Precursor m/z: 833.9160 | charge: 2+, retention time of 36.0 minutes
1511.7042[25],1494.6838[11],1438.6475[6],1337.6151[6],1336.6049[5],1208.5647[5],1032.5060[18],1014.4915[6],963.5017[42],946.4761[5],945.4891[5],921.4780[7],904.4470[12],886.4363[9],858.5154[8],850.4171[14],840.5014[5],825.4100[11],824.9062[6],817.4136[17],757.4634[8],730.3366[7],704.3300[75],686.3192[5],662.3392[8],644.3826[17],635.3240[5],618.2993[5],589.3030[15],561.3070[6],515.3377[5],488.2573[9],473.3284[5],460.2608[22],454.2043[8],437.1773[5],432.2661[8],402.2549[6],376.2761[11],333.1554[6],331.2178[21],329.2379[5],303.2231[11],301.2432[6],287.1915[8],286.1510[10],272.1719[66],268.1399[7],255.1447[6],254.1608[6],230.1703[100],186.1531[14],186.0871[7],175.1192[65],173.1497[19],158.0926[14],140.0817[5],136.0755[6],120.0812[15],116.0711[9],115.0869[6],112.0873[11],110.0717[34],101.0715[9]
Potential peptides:
* (+229.16)-TEEDLSQFGQQR (confidence 99%)
Modifications: a TMT 6/10/11-plex tag on the N-terminus | Formula: C67[13C]4H112N19[15N]O26 | Calculated monoisotopic mass: 1665.8161 Da | Precursor error: +0.8 ppm
Ion assignments:
imm(Q)	101.0715
imm(R-NH3)	112.0873
imm(F)	120.0812
y1-NH3	158.0926
y1	175.1192
int. GQ	186.0871
intact tag	230.1703
y2-NH3	286.1510
a1	303.2231
b1	331.2178
int. QFG	333.1554
a2	432.2661
b2	460.2608
y4	488.2573
a3	561.3070
b3	589.3030
y5-NH3	618.2993
y5	635.3240
b4-H2O	686.3192
b4	704.3300
b5	817.4136
prec-H2O^2	824.9062
prec-NH3^2	825.4100
y7	850.4171
b6-H2O	886.4363
b6	904.4470
y8-H2O	945.4891
y8-NH3	946.4761
y8	963.5017
b7-H2O	1014.4915
b7	1032.5060
y11	1336.6049
y11 iso1	1337.6151

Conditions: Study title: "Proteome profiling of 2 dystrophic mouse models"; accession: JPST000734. Taxonomy: Mus musculus. Experimental condition: strain: C57BL/6 background; material: tibialis anterior muscle; health: mixed: healthy and Duchenne muscular dystrophy models; time: 80 weeks of age; multiplexed genotypes: wild type, mdx, mdx52 (3 mice each); fraction: IEF fraction 18. Peptides were produced with trypsin as the protease. Mass spectrometer: Q Exactive. Fragmentation method: HCD.